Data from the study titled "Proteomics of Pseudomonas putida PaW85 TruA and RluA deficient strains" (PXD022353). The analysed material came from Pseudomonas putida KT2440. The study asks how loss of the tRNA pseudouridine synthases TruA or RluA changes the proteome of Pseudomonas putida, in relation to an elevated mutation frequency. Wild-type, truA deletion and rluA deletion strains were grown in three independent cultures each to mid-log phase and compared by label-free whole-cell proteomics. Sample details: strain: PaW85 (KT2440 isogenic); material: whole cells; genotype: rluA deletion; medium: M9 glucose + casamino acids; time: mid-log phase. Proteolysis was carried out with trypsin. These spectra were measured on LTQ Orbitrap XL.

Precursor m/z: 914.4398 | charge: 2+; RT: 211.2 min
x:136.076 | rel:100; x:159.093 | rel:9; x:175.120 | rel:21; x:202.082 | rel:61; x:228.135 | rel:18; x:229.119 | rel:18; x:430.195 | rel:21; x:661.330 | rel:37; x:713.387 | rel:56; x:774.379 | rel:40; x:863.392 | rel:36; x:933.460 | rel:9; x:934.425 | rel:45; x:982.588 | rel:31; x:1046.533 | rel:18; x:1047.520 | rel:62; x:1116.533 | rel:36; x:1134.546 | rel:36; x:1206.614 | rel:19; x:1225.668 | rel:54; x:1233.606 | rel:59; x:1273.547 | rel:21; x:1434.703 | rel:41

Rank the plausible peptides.
RDFIESN[+0.9840]ALSVSNLDF
ID confidence: 0.98

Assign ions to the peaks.
internal-SN = 202.082 | internal-NL = 228.135 | internal-LD = 229.119 | internal-SNLD = 430.195 | b5 = 661.330 | b14(2+) = 774.379 | b7 = 863.392 | b8 = 934.425 | b9 = 1047.520 | b10-H2O = 1116.533 | b10 = 1134.546 | b11 = 1233.606 | b13 = 1434.703

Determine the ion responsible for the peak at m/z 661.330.
The annotation at m/z 661.330 is b5, which stands for the first 5 residues (RDFIE), charge 1+.

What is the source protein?
DNA gyrase subunit B (gyrB, Q88RW6), residues 791 to 806.